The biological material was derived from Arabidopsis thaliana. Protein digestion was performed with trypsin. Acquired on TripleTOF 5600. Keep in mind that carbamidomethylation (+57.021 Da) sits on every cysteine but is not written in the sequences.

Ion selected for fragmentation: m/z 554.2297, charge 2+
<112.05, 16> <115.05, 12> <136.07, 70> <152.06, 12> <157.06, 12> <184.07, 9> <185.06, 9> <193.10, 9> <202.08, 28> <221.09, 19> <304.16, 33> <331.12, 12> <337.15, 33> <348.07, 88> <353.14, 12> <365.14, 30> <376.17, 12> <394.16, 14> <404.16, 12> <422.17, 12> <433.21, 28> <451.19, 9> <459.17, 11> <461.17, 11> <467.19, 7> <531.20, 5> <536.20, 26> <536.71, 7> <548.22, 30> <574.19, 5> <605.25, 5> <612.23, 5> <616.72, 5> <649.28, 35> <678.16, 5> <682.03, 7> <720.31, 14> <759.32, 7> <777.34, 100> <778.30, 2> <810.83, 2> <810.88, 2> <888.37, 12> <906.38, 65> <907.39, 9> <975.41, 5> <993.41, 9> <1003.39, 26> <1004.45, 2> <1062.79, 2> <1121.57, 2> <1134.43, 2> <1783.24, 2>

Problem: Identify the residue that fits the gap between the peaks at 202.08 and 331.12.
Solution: The interval measures 129.04 and matches glutamate (E), residue mass 129.04.

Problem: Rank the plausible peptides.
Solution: NSEGATDEER
Certainty: 0.99

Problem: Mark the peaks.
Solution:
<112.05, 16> [?] <115.05, 12> [?] <136.07, 70> [?] <152.06, 12> [?] <157.06, 12> [?] <184.07, 9> [b2-H2O] <185.06, 9> [b2-NH3] <193.10, 9> [?] <202.08, 28> [b2] <221.09, 19> [?] <304.16, 33> [y2] <331.12, 12> [b3] <337.15, 33> [?] <348.07, 88> [?] <353.14, 12> [?] <365.14, 30> [?] <376.17, 12> [?] <394.16, 14> [?] <404.16, 12> [?] <422.17, 12> [?] <433.21, 28> [y3] <451.19, 9> [?] <459.17, 11> [?] <461.17, 11> [?] <467.19, 7> [?] <531.20, 5> [y4-NH3] <536.20, 26> [?] <536.71, 7> [?] <548.22, 30> [y4] <574.19, 5> [?] <605.25, 5> [?] <612.23, 5> [?] <616.72, 5> [?] <649.28, 35> [y5] <678.16, 5> [?] <682.03, 7> [?] <720.31, 14> [y6] <759.32, 7> [y7-H2O] <777.34, 100> [y7] <778.30, 2> [?] <810.83, 2> [?] <810.88, 2> [?] <888.37, 12> [y8-H2O] <906.38, 65> [y8] <907.39, 9> [?] <975.41, 5> [y9-H2O] <993.41, 9> [y9] <1003.39, 26> [?] <1004.45, 2> [?] <1062.79, 2> [?] <1121.57, 2> [?] <1134.43, 2> [?] <1783.24, 2> [?]

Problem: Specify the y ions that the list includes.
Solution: y2, y3, y4, y5, y6, y7, y8 and y9.